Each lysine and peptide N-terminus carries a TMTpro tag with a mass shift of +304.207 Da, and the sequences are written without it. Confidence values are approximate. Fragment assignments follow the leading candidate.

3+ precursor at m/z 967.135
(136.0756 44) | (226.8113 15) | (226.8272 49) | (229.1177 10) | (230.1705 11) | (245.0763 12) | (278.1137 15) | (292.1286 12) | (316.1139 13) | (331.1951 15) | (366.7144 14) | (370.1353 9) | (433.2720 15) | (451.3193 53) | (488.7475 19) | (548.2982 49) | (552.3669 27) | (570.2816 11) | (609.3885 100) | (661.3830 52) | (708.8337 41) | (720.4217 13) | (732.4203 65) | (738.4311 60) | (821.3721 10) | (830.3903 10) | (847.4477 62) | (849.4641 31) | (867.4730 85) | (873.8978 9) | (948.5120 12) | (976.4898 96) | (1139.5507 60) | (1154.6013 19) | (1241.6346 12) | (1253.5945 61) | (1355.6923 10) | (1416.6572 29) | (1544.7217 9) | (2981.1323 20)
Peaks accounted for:
Imm-Y	136.0756
DI internal	229.1177
DE internal	245.0763
YN internal	278.1137
YQ internal	292.1286
ADE internal	316.1139
b1	433.2720
y1	451.3193
b2	548.2982
y2	552.3669
y3	609.3885
b3	661.3830
y4-H2O	720.4217
b4	732.4203
y4	738.4311
b5	847.4477
y5-H2O	849.4641
y5	867.4730
b6	976.4898
b7	1139.5507
y8	1154.6013
y9	1241.6346
b8	1253.5945
b9	1416.6572
b10	1544.7217
Matches:
1. QDIADEYNYQNSGMVEEGTK - 0.99
PTMs: only the fixed ones; Theoretical neutral mass: 2898.3839 Da; Source protein: Penicillin-binding protein activator LpoB (Bd0220, Q6MR79); Protein's organism: Bdellovibrio bacteriovorus; Neutral mass: 2898.383 Da; Order taken from the database: G13-V15

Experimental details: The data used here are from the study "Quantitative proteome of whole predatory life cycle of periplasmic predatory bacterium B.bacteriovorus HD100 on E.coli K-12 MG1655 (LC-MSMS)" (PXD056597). Organism: Bdellovibrio bacteriovorus HD100. Conditions of this sample: strain: HD100 and K-12 MG1655; material: cell pellet; genotype: wild type; medium: Ca/HEPES buffer. Protease used: trypsin. MS used: Orbitrap Fusion Lumos.